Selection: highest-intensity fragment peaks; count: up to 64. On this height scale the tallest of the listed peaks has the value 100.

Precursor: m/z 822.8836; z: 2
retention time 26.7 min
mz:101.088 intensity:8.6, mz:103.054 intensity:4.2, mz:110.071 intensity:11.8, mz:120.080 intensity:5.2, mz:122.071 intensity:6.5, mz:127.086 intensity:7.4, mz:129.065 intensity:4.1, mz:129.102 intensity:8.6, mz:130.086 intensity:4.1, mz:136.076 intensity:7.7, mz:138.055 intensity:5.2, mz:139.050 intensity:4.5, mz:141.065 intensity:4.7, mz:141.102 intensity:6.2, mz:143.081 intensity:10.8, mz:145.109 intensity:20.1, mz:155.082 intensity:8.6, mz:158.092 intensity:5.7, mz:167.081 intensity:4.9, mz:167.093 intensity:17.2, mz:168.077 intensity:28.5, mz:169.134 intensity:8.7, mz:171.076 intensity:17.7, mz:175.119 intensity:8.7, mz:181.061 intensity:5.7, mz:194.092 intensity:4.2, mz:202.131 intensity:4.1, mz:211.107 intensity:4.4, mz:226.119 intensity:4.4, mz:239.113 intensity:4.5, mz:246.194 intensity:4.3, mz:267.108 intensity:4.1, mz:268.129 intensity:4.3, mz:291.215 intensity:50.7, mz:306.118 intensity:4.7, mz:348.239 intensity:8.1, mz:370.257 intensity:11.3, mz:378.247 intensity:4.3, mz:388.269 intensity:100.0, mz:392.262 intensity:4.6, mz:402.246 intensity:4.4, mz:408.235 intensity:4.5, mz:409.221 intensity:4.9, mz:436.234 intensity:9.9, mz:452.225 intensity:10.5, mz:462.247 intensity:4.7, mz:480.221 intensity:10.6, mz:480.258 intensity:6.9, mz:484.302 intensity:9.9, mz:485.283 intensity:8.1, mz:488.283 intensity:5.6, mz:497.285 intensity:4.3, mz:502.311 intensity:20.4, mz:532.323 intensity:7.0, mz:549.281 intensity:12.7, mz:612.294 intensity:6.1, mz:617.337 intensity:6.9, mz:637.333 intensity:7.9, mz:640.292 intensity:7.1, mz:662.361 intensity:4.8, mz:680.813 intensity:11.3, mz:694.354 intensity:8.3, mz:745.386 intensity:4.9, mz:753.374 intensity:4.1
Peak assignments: [(291.215, "y1"), (388.269, "y2"), (502.311, "y3"), (617.337, "y4"), (409.221, "b2"), (480.258, "b3"), (640.292, "b4"), (753.374, "b5"), (370.257, "y2-H2O"), (484.302, "y3-H2O"), (485.283, "y3-NH3"), (462.247, "b3-H2O"), (612.294, "a4"), (136.076, "Y immonium"), (145.109, "cleaved tag")]
Proposed peptide: (+144.10)-YTAC(+57.02)LC(+57.02)DDNPK(+144.10)
How sure: very high
Alternative assignments: nothing close
Precursor error: -0.0 ppm
Matched intensity: 43%
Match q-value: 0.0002
From protein: Prolactin-inducible protein (PIP, P12273)
Species: Homo sapiens
Precursor neutral mass: 1643.753 Da
Residues whose order the peaks leave open: Y1-T2, C6-D7

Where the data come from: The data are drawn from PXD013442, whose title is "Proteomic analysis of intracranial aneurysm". Species: Homo sapiens. Sample details: material: brain vessel tissue; groups in itraq mix: control and three intracranial aneurysm subgroups (pooled). Digestion of the proteins employed trypsin. MS instrument: LTQ Orbitrap | fragmentation: HCD.